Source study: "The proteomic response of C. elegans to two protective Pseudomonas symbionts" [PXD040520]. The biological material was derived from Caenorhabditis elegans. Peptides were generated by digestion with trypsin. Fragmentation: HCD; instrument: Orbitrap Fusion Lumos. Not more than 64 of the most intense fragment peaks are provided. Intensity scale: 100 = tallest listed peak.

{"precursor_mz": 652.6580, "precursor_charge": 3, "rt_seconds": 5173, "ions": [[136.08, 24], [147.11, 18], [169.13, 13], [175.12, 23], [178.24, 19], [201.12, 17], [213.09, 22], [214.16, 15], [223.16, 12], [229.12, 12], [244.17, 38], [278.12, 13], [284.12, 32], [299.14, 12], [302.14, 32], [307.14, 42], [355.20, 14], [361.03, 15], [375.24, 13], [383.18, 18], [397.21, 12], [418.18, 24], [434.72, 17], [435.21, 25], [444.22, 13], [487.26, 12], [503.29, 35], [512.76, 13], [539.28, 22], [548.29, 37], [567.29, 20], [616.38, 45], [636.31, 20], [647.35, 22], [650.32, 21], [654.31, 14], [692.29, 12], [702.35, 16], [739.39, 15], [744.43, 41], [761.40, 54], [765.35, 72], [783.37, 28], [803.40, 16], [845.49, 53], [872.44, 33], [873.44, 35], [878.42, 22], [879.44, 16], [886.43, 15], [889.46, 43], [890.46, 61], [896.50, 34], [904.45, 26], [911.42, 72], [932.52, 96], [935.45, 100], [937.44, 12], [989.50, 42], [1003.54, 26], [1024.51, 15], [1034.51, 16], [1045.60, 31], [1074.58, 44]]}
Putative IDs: {"EGKEIYTTVGIDYNEPK": "99%"}
PTMs: none; Chemical formula: C87H134N20O31; Precursor mass error: -0.1 ppm; Intensity explained: 26%; Bond coverage: 8 of 16; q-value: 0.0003; Taxon: Caenorhabditis elegans; Precursor neutral mass: 1954.952 Da; Residues whose order the peaks leave open: E1-T8, N14-E15
Peak annotations:
  136.08 imm(Y)
  147.11 y1
  244.17 y2
  355.20 y3-18
  383.18 y6^2+
  487.26 y4
  539.28 b5-18
  650.32 y5
  702.35 b6-18
  765.35 y6
  783.37 b14-18^2+
  803.40 b7-18
  878.42 y7
  904.45 b8-18
  935.45 y8
  1034.51 y9
Apparently also in the isolation window: HIQSTSEQLSTQLQSLR (3+, m/z 652.68): y1 175.12, y3 375.24, y4 503.29, b5 567.29, y5 616.38, y6 744.43, y7 845.49, b8 911.42, y8 932.52, b9 1024.51